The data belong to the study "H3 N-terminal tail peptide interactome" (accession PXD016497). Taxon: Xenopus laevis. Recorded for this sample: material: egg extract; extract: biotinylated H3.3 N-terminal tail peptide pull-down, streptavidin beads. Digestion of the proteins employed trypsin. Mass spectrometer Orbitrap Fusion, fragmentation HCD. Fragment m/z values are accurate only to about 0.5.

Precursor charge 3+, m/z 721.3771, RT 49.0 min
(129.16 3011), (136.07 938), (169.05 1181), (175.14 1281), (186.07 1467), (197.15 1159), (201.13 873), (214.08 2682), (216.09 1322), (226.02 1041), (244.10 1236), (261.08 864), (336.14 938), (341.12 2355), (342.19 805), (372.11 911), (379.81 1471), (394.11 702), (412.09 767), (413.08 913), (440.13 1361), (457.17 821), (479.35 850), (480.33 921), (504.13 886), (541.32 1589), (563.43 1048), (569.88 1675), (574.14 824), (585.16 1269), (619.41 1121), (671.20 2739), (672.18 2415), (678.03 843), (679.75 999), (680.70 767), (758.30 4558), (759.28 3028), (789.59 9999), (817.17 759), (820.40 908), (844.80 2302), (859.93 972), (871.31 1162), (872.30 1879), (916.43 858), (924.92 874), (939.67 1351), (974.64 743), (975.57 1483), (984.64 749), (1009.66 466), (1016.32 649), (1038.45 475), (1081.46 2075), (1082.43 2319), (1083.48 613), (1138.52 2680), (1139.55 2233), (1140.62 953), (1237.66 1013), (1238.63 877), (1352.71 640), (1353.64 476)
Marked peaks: [(175.14, "y1"), (186.07, "a2"), (214.08, "b2"), (336.14, "y6(2+)"), (379.81, "y7(2+)"), (440.13, "b5-NH3"), (457.17, "b5"), (541.32, "b12(2+) or y10(2+)"), (569.88, "y11(2+)"), (574.14, "y5"), (585.16, "b6"), (619.41, "y12(2+)"), (671.20, "y6"), (758.30, "y7"), (789.59, "y16(2+)"), (871.31, "y8"), (939.67, "y19(2+)"), (984.64, "y9"), (1081.46, "y10 or b12"), (1138.52, "y11"), (1139.55, "y11 iso1"), (1237.66, "y12"), (1238.63, "y12 iso1"), (1352.71, "y13"), (1353.64, "y13 iso1")]
Rank 1: VNAGDQPGADVGPLISPAAKER
Conf.: almost certain
Not ruled out: nothing close
Mods: none
Elemental formula: C92H152N28O32
Precursor mass error: -1.5 ppm
Matched intensity: 51%
Residues whose order the peaks leave open: V1-N2, G4-D5, P7-A9, G12-P13, A18-E21